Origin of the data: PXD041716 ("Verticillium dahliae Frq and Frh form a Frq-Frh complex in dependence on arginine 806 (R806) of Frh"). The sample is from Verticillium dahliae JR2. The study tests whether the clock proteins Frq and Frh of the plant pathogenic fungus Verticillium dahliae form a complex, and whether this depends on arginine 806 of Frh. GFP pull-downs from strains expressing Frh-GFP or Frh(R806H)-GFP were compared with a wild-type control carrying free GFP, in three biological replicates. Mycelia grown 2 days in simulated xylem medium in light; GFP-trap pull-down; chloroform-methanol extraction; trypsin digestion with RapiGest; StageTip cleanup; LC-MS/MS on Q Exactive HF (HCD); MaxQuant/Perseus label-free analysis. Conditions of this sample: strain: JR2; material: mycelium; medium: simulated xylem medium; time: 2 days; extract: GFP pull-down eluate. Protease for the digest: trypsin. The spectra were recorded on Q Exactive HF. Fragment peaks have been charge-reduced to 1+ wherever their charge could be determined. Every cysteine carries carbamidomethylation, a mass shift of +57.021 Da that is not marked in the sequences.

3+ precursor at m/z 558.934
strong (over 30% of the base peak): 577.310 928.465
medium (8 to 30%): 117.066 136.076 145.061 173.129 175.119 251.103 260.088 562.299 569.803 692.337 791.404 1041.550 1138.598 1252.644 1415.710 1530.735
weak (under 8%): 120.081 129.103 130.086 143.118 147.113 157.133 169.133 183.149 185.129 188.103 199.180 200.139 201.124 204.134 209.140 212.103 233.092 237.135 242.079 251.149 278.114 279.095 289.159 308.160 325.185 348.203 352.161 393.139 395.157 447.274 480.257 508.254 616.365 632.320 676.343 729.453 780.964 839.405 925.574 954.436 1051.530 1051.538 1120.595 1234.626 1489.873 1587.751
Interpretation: SGDYNPLHVDPSFAR
Posterior probability: 0.99
Modified residues: none; Elemental formula: C74H107N21O24; Monoisotopic mass: 1673.7798 Da; Intensity explained: 80%; Cleavages seen: 12 of 14; Protein match: Peroxisomal hydratase-dehydrogenase-epimerase (BJF96_g2464, A0A2J8FHK8); Protein positions: 808-822; Measured neutral mass: 1673.780 Da
Explained peaks: 117.07 [a2]; 120.08 [F immonium]; 136.08 [Y immonium]; 145.06 [b2]; 175.12 [y1]; 209.14 [int HV-CO]; 212.10 [int NP]; 237.14 [int HV]; 242.08 [b3-H2O]; 251.15 [int LH]; 260.09 [b3]; 278.11 [int YN]; 289.16 [y5++]; 325.19 [int NPL]; 348.20 [int PLH]; 352.16 [int HVD]; 393.14 [int DYN]; 447.27 [int PLHV]; 480.26 [y4]; 562.30 [int PLHVD]; 569.80 [y10++]; 577.31 [y5]; 692.34 [y6]; 791.40 [y7]; 928.47 [y8]; 1041.55 [y9]; 1120.60 [y10-H2O]; 1138.60 [y10]; 1234.63 [y11-H2O]; 1252.64 [y11]; 1415.71 [y12]; 1530.74 [y13]; 1587.75 [y14]